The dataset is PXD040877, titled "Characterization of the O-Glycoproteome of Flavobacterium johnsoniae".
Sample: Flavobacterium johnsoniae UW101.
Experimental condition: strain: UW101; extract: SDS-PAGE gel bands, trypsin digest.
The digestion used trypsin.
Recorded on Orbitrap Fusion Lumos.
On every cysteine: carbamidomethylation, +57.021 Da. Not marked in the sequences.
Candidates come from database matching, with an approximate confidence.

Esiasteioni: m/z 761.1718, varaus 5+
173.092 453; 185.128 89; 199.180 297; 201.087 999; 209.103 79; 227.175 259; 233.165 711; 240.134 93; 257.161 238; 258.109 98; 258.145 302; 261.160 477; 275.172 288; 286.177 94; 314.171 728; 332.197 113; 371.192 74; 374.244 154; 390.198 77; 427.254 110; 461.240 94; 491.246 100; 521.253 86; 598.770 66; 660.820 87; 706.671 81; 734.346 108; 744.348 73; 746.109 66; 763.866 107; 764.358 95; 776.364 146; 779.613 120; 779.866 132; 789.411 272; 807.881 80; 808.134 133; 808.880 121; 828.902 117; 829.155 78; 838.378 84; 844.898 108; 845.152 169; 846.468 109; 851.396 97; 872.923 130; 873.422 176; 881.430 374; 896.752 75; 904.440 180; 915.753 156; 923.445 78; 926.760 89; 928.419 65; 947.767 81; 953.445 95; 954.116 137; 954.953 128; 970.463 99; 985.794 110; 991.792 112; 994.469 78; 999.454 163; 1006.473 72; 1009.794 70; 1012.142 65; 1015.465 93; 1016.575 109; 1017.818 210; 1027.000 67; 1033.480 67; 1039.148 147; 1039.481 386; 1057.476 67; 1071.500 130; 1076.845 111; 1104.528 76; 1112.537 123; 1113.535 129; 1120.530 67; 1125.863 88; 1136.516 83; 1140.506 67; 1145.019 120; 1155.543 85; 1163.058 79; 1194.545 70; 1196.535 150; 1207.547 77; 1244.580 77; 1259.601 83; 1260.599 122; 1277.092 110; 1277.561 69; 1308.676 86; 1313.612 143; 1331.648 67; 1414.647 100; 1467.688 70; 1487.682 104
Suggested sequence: AEILFLAADLGHYVGDAHM(ox)PLHTSANHDGQLTDQK (almost certain, 99%)
Calculated mass: 3800.8217 Da; Mass error: +0.2 ppm; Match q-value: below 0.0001; Protein match: S1/P1 Nuclease (Fjoh_2882, A5FFX0); Protein's organism: Flavobacterium johnsoniae; Precursor neutral mass: 3800.823 Da; Residues the ladder does not order: A1-E2, H12-Y13, G15-H18, P20-L21, S24-A25, G29-L31, Q34-K35
Assignments: y2+ (275.172); y3+ (390.198); y4+ (491.246); y7+ (789.411); y8+ (904.440); y9++ (521.253); y10+ (1155.543); y12+ (1313.612); y13+ (1414.647); y14++ (776.364); y16++ (881.430); y17++ (954.953); y21++ (1145.019); y22++ (1194.545); y24+++ (896.752); y25+++ (915.753); y26+++ (953.445); y27+++ (991.792); y28+++ (1015.465); y29+++ (1039.148); y30+++ (1076.845); y31+++ (1125.863); b2+ (201.087); b3+ (314.171); b4+ (427.254); b31+++ (1104.528); y2-H2O+ (257.161); y2-NH3+ (258.145); y16-NH3++ (872.923); y21-NH3++ (1136.516); a2+ (173.092); a3+ (286.177); int. LA (185.128); int. IL-CO (199.180); int. AH (209.103); int. IL (227.175); int. LF-CO (233.165); int. AAD (258.109); int. LF (261.160); int. FLA (332.197); int. LAAD (371.192); int. ILF (374.244); y16-NH3++ iso1 (873.422); y29+++ iso1 (1039.481)